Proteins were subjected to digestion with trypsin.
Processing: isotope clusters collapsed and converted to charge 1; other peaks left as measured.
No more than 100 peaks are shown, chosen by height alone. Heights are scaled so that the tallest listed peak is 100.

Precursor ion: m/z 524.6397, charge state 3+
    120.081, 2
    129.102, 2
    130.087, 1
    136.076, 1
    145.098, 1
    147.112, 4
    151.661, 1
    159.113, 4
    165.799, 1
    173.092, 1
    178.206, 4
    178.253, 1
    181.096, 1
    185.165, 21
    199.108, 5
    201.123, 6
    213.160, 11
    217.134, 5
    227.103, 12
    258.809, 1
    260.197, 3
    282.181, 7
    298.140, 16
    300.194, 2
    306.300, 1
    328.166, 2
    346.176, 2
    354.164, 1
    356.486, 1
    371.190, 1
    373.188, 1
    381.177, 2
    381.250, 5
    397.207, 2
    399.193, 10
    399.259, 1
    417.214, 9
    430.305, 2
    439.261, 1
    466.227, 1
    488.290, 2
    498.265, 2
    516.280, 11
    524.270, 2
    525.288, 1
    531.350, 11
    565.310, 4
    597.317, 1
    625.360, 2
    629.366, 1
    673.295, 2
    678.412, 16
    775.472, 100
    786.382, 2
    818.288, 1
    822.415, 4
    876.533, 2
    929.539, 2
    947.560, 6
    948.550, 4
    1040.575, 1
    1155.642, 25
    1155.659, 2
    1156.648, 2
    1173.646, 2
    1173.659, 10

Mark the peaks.
* 120.08 = imm. F
* 129.10 = y1-H2O+
* 130.09 = y1-NH3+
* 145.10 = internal AT-CO
* 147.11 = y1+
* 173.09 = internal AT
* 181.10 = internal TP-H2O
* 185.17 = a2+
* 199.11 = internal TP
* 201.12 = internal LS
* 213.16 = b2+
* 227.10 = internal PE
* 260.20 = y2+
* 282.18 = b3-H2O+
* 298.14 = internal PEA
* 300.19 = b3+
* 328.17 = internal TPF-H2O
* 346.18 = internal TPF
* 381.25 = b4-H2O+
* 397.21 = internal VPEA
* 399.26 = b4+
* 417.21 = internal ATPF
* 430.31 = y4+
* 516.28 = internal PFTAV
* 531.35 = y5+
* 625.36 = b6+
* 629.37 = internal PFTAVL
* 678.41 = y6+
* 775.47 = y7+
* 876.53 = y8+
* 929.54 = y9-H2O+
* 947.56 = y9+
* 1155.64 = y11-H2O+
* 1156.65 = y11-H2O+ isotope
* 1173.65 = y11+

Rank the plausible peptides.
VLSVPEATPFTAVLK
Match confidence: almost certain
Also possible: nothing close